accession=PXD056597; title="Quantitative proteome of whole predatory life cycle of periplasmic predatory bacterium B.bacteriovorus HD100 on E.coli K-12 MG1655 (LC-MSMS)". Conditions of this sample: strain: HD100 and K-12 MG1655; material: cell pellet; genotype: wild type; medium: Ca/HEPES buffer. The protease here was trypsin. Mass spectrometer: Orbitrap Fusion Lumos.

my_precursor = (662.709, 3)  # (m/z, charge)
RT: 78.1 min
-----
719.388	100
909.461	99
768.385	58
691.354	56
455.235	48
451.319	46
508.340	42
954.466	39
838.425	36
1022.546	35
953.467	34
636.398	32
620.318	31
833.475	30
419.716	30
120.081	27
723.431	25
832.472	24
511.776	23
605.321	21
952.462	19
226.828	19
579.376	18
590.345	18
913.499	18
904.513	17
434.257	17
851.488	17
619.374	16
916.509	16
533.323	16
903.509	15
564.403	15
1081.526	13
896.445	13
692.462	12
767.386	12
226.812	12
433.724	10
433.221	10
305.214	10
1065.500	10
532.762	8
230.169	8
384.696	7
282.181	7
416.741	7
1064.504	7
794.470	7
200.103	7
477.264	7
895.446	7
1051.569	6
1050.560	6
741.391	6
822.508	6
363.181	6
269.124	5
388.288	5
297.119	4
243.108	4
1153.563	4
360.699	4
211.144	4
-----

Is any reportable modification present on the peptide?
The answer is yes: a TMTpro tag on the N-terminus and a TMTpro tag on K15.

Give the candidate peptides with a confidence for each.
[+304.2071]-EGEAFAILGASGAGK[+304.2071] (confidence 0.99)

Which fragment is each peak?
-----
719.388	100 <unknown>
909.461	99 <b(6)>
768.385	58 <unknown>
691.354	56 <b(4)>
455.235	48 <unknown>
451.319	46 <y(1)>
508.340	42 <y(2)>
954.466	39 <unknown>
838.425	36 <b(5)>
1022.546	35 <b(7)>
953.467	34 <unknown>
636.398	32 <y(4)>
620.318	31 <b(3)>
833.475	30 <y(7)-H2O>
419.716	30 <unknown>
120.081	27 <imm. F>
723.431	25 <y(5)>
832.472	24 <unknown>
511.776	23 <unknown>
605.321	21 <unknown>
952.462	19 <unknown>
226.828	19 <unknown>
579.376	18 <y(3)>
590.345	18 <unknown>
913.499	18 <unknown>
904.513	17 <unknown>
434.257	17 <b(1)>
851.488	17 <y(7)>
619.374	16 <y(4)-NH3>
916.509	16 <unknown>
533.323	16 <unknown>
903.509	15 <unknown>
564.403	15 <unknown>
1081.526	13 <unknown>
896.445	13 <unknown>
692.462	12 <unknown>
767.386	12 <unknown>
226.812	12 <unknown>
433.724	10 <unknown>
433.221	10 <unknown>
305.214	10 <tag ion>
1065.500	10 <unknown>
532.762	8 <unknown>
230.169	8 <unknown>
384.696	7 <unknown>
282.181	7 <unknown>
416.741	7 <unknown>
1064.504	7 <unknown>
794.470	7 <y(6)>
200.103	7 <unknown>
477.264	7 <unknown>
895.446	7 <unknown>
1051.569	6 <unknown>
1050.560	6 <unknown>
741.391	6 <unknown>
822.508	6 <unknown>
363.181	6 <unknown>
269.124	5 <unknown>
388.288	5 <unknown>
297.119	4 <unknown>
243.108	4 <unknown>
1153.563	4 <unknown>
360.699	4 <unknown>
211.144	4 <unknown>
-----
Likely also present: [+304.2071]-EVGELAQGGAFGSIMGR, 3+, precursor 661.68. Ions: y(3) = 363.181, b(2) = 533.323, b(3) = 590.345, b(4) = 719.388, y(7) = 767.386, b(5) = 832.472, y(9) = 895.446, b(6) = 903.509, y(10) = 952.462